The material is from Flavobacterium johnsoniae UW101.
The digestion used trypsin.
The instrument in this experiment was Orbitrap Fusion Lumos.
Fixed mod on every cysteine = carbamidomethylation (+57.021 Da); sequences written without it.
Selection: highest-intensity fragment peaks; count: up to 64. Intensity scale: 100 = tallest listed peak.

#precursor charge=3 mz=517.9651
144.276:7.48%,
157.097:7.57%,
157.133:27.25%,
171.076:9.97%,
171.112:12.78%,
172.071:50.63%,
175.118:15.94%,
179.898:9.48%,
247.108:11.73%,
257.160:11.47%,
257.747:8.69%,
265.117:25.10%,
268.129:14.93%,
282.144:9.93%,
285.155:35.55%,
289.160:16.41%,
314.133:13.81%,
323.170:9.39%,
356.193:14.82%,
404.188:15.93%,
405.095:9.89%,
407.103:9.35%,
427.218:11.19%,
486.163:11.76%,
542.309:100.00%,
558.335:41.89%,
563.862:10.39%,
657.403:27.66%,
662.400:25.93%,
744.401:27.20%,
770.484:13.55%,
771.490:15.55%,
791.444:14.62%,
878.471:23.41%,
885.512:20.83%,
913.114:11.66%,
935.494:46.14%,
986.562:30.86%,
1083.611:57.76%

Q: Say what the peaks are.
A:
175.118  y1
558.335  y5
657.403  y6
770.484  y7
885.512  y8
986.562  y9
1083.611  y10
542.309  y10 2+
172.071  b2
285.155  b3
356.193  b4
268.129  b3-NH3
257.160  a3
171.112  GI internal
314.133  PTD internal
427.218  IPTD internal

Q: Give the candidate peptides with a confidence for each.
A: NGIAIPTDLVTGKPR
Match confidence: very strong

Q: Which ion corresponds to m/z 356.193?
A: The ion at m/z 356.193 is b4, corresponding to the first 4 residues (NGIA), charge 1+.

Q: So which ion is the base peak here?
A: The ion observed at m/z 542.309 is y10 2+. It represents the last 10 residues (PTDLVTGKPR), charge 2+.